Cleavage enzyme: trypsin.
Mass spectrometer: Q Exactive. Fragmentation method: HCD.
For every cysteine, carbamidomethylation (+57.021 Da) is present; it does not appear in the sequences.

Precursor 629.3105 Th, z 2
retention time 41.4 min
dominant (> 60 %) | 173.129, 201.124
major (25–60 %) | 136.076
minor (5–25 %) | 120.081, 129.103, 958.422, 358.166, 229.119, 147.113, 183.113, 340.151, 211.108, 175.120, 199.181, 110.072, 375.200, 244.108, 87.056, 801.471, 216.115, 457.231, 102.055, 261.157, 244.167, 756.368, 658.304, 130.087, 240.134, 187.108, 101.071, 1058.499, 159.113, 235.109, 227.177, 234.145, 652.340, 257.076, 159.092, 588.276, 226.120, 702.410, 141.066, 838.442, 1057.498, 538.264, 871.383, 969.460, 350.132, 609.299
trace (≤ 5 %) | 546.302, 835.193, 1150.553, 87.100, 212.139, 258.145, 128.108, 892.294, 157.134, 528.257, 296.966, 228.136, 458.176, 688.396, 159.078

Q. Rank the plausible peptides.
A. SIVSDFAYNNK
Match probability: 0.99

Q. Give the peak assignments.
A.
immonium N 87.056
immonium F 120.081
y1-H2O 129.103
y1-NH3 130.087
immonium Y 136.076
y1 147.113
internal VS-CO 159.113
a2 173.129
b2-H2O 183.113
internal VS 187.108
b2 201.124
internal AY 235.109
y2 261.157
y3 375.200
y4 538.264
y5 609.299
y6 756.368
y8 958.422
y9 1057.498
y9 M+1 1058.499

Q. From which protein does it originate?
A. Peroxidase 8 (PER8, Q9LNL0, Arabidopsis thaliana), residues 265 to 275; the same sequence is also encoded elsewhere (other genes: 3).

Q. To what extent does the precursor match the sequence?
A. The calculated m/z comes out at 629.3091, for an error of +2.2 ppm.